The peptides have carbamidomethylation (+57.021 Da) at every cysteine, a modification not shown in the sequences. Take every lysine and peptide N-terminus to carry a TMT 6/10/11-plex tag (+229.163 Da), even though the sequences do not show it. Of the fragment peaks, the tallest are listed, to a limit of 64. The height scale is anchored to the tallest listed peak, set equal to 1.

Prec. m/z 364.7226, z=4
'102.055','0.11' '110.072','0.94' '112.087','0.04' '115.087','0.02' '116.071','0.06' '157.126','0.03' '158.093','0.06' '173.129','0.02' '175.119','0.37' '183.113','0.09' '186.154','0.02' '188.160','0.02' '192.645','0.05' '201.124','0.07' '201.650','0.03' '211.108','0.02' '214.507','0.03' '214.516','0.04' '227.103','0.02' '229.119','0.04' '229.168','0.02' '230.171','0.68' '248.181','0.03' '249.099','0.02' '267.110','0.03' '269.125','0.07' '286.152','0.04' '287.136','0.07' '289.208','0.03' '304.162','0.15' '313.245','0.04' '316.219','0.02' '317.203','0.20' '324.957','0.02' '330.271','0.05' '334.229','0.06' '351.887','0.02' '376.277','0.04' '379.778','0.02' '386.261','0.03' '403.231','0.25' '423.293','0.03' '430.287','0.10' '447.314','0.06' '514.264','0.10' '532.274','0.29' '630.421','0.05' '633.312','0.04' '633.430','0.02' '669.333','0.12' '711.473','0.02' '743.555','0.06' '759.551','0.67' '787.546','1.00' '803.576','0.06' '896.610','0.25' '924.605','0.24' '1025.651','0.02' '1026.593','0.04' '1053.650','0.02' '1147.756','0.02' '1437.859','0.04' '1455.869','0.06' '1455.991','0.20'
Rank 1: SIKHEVER, firm, 99%
PTMs: only the fixed ones
Monoisotopic mass: 1454.8611 Da
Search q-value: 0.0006
Protein's organism: Homo sapiens
Observed mass: 1454.861 Da
Order not fixed by the main ion series: none
Fragment matches:
- 102.055: Imm-E
- 110.072: Imm-H
- 112.087: Imm-R-NH3
- 158.093: y1-NH3
- 175.119: y1
- 201.124: internal-EV-CO
- 211.108: internal-EV-H2O
- 229.119: internal-EV
- 230.171: whole tag
- 249.099: internal-HE-H2O
- 267.110: internal-HE
- 286.152: y2-H2O
- 287.136: y2-NH3
- 289.208: a1
- 304.162: y2
- 317.203: b1
- 351.887: b5^3
- 403.231: y3
- 430.287: b2
- 514.264: y4-H2O
- 532.274: y4
- 669.333: y5
- 759.551: a3
- 787.546: b3
- 896.610: a4
- 924.605: b4
- 1025.651: a5
- 1026.593: y6
- 1053.650: b5
- 1455.869: p

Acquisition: Organism(s): Homo sapiens. Recorded for this sample: strain: iPSC line with NKX2-1 GFP and SFTPC tdTomato reporters; material: iPSC-derived alveolar epithelial type 2 cells; genotype: doxycycline-inducible KRAS G12D in AAVS1; extract: whole proteome; tmt mix: doxycycline vs vehicle. The sample was digested using trypsin. The instrument in this experiment was Q Exactive HF-X. The peak lists were processed by MaxQuant, which moves fragments of known charge to their 1+ m/z.